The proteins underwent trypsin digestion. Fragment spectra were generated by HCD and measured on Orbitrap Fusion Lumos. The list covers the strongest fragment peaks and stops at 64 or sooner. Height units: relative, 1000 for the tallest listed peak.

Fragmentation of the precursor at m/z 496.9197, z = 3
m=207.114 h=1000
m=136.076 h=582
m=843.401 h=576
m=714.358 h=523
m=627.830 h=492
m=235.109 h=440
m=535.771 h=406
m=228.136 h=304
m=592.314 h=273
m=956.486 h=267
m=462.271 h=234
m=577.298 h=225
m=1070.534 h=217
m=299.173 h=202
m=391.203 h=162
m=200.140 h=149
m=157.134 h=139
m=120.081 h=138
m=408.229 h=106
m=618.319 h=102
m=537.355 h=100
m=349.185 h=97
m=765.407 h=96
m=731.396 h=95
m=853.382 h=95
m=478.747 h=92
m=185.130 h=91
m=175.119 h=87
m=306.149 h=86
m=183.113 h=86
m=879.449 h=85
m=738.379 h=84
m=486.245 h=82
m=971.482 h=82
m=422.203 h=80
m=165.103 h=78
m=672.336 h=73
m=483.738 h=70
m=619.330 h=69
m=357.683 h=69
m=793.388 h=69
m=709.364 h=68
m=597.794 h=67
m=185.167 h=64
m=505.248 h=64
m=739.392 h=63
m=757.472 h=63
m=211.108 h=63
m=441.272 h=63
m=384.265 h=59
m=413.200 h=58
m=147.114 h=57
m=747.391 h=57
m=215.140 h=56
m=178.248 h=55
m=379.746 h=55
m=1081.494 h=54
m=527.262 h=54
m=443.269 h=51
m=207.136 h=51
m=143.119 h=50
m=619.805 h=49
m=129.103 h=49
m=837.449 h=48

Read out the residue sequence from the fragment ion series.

The uncharged mass of the precursor at m/z 496.9197 (3+) is 1487.737 Da.

From the C-terminus, the y series, with water plus one proton (19.018) as its origin:
y1 175.119: +156.101 = R
y3 349.185: +174.066 = a gap consistent with S + S
y4 462.271: +113.086 = L/I
y5 577.298: +115.027 = D
y6 714.358: +137.060 = H
y7 843.401: +129.043 = E
y8 956.486: +113.085 = L/I
y9 1070.534: +114.048 = N
Gap between the last y ion and the whole peptide (MH+): 418.21 = unidentified residues

b fragments, read from the N-terminus, starting with one proton (1.007):
b2 235.109: +234.102 = a gap (could be A + Y, or F + S, or H + P, in either order)
b3 306.149: +71.040 = A

Across the two ladders, b 306.149 to the complement of y 1070.534: 113.07 = L/I

Sequence with mass gaps: [234.102 Da]ALNLEHDL[174.066 Da]R. Read L as L or I.

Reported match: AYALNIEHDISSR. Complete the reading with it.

The gap of 234.102 is AY, calculated 234.100.
The gap of 174.066 is SS, calculated 174.064.
Calculated mass 1487.737 Da; observed 1487.737 Da.

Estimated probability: 99%
Explained peaks: y1 +R (175.119); y3 +SS (349.185); y4 +I (462.271); y5 +D (577.298); y6 +H (714.358); y6²⁺ (357.683); y7 +E (843.401); y7²⁺ (422.203); y8 +I (956.486); y8²⁺ (478.747); y9 +N (1070.534); y9²⁺ (535.771); y10²⁺ +L (592.314); y11²⁺ +A (627.830); y12²⁺ +Y (709.364); b2 +AY (235.109); b3 +A (306.149); y7-H2O²⁺ (413.200); b9-H2O²⁺ (505.248); a2 (207.114); internal-AL-CO (157.134); internal-AL (185.130); internal-LN-CO (200.140); internal-LN (228.136); internal-ALN (299.173); immonium Y (136.076)